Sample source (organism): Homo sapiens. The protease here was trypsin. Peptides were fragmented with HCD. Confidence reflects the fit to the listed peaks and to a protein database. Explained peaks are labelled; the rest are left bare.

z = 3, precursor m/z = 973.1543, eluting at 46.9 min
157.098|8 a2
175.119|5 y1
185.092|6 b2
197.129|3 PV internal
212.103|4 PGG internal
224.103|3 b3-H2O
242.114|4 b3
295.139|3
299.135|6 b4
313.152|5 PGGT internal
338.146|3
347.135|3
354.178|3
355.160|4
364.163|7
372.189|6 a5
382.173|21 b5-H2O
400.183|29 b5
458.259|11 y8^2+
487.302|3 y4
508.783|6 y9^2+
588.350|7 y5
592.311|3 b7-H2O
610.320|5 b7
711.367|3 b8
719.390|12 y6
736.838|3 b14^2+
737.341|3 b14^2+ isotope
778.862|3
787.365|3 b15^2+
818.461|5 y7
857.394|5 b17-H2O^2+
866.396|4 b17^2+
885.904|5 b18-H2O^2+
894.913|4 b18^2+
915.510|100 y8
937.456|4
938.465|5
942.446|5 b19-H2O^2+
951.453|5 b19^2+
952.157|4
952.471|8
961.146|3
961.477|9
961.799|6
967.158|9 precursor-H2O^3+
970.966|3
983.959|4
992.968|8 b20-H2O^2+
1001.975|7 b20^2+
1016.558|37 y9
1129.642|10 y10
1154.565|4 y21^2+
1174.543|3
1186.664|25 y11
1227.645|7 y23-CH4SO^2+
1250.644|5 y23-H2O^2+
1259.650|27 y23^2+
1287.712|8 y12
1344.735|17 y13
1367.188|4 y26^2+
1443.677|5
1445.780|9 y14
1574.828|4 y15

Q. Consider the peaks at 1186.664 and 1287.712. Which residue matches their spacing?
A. Observed difference: 101.048. Matching residue: threonine (T). Residue mass: 101.048.

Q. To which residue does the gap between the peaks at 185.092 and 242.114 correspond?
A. The gap amounts to 57.022; the matching residue is glycine (G) at residue mass 57.021.

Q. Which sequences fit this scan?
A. SPGGTPLTNKENM[Oxidation]ETGTGLTPVMTQALR
Confidence: secure